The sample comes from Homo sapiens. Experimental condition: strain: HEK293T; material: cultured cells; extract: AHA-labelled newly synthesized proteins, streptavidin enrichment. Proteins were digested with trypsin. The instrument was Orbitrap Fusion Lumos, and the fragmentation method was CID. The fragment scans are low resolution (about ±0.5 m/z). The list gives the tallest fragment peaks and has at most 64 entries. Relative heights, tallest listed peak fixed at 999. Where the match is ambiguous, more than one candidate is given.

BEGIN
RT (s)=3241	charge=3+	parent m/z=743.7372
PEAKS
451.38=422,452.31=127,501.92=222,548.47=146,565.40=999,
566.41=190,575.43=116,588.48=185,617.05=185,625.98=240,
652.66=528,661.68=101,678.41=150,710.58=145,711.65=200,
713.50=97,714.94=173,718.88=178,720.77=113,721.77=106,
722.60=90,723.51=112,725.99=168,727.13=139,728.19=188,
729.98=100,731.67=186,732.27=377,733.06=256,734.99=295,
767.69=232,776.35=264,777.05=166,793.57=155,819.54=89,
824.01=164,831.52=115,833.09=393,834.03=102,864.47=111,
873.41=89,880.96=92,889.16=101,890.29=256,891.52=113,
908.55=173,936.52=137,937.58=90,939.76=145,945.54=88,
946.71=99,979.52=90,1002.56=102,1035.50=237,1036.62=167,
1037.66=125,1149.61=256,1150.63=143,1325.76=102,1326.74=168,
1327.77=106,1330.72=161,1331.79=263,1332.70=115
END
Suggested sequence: [TMTpro]-GLLDQNGFTADDINK[TMTpro] 99%
PTMs: a TMTpro tag on the N-terminus and a TMTpro tag on K15
Molecular formula: C85[13C]14H159N21[15N]4O32
From protein: Heat shock 70 kDa protein 14 (HSPA14, Q0VDF9)
Position in protein: 317-331
Organism: Homo sapiens
Residues whose order the peaks leave open: G1-L3, D4-Q5
Assigned peaks: y1+ (451.38), y2+ (565.40), y3+ (678.41), y4+ (793.57), y5+ (908.55), y6+ (979.52), b3+ (588.48), b5+ (831.52), b6+ (945.54), b7+ (1002.56), b7++ (501.92), b8+ (1149.61), b8++ (575.43), b9++ (625.98), b10++ (661.68), b11++ (718.88), b13++ (833.09), b14++ (890.29), b9-H2O++ (617.05), b10-H2O++ (652.66), b13-H2O++ (824.01), y1+ M+1 (452.31), y2+ M+1 (566.41), b8+ M+1 (1150.63)